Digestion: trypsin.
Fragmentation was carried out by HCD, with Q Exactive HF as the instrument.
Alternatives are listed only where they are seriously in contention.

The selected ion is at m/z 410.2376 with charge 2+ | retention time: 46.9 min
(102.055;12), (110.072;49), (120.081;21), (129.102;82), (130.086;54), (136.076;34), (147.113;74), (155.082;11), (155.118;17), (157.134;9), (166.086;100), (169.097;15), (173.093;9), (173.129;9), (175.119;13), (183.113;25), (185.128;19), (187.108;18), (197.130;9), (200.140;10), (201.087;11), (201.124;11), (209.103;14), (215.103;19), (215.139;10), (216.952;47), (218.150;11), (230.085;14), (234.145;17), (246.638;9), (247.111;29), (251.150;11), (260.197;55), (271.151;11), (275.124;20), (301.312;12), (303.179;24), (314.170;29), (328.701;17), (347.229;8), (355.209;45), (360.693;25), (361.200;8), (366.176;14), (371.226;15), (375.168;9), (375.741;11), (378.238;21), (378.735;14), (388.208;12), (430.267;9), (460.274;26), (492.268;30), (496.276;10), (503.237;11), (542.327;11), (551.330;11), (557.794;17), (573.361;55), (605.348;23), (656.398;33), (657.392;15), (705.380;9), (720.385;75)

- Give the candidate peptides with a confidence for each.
  VM[+15.9949]LAELK
How sure: high, 99%

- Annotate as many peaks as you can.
  102.06 = E immonium | 129.10 = y1-H2O | 130.09 = y1-NH3 | 147.11 = y1 | 183.11 = b2-CH4SO | 247.11 = b2 | 260.20 = y2 | 314.17 = internal LAE | 371.23 = y3-H2O | 378.24 = p-CH4SO(2+) | 460.27 = y4 | 496.28 = b5-CH4SO | 573.36 = y5 | 656.40 = y6-CH4SO | 720.39 = y6

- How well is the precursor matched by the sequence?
  With a calculated m/z of 410.2359, the error comes to +4.2 ppm.

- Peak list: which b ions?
  b2.

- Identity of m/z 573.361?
  What appears at m/z 573.361 is y5, namely the last 5 residues (LAELK), charge 1+.

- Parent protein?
  Protein kinase C epsilon type (Prkce, P16054), residues 422 to 428.